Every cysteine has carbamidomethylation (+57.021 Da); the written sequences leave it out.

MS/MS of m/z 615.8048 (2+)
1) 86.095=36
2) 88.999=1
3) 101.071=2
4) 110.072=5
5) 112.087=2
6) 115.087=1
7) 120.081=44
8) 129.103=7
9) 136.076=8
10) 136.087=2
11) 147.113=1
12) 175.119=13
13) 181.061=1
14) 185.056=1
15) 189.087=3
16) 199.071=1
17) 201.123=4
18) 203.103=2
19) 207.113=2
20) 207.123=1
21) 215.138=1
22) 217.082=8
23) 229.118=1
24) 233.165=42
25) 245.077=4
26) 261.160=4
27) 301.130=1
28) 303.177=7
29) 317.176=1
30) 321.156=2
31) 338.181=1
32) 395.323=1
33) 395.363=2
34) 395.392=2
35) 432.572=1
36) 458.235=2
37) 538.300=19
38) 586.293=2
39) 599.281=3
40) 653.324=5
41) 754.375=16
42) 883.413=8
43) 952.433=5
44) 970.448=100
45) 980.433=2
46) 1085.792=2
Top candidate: FISETDSIYR
Conf.: 99%
Modified residues: none
Molecular formula: C55H83N13O19
Calculated monoisotopic mass: 1229.5928 Da
Mass error: +1.8 ppm
Share of listed intensity explained: 84%
Backbone bonds with an ion: 7 of 9
Protein match: Programmed cell death protein 4 (G4M0A0)
Protein's organism: Schistosoma mansoni
Precursor neutral mass: 1229.595 Da
Ion assignments:
| m/z | ion |
|---|---|
| 86.10 | imm(L/I) |
| 112.09 | imm(R-17) |
| 120.08 | imm(F) |
| 136.08 | imm(Y) |
| 175.12 | y1 |
| 189.09 | int. SE-28 |
| 199.07 | int. SE-18 |
| 201.12 | int. IS |
| 217.08 | int. SE |
| 233.17 | a2 |
| 261.16 | b2 |
| 321.16 | y2-17 |
| 338.18 | y2 |
| 538.30 | y4 |
| 653.32 | y5 |
| 754.38 | y6 |
| 883.41 | y7 |
| 952.43 | y8-18 |
| 970.45 | y8 |

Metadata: Organism of origin: Schistosoma mansoni. Sample details: material: esophageal fragment; time: adult, 45 days after mouse infection. Peptides were produced with trypsin as the protease.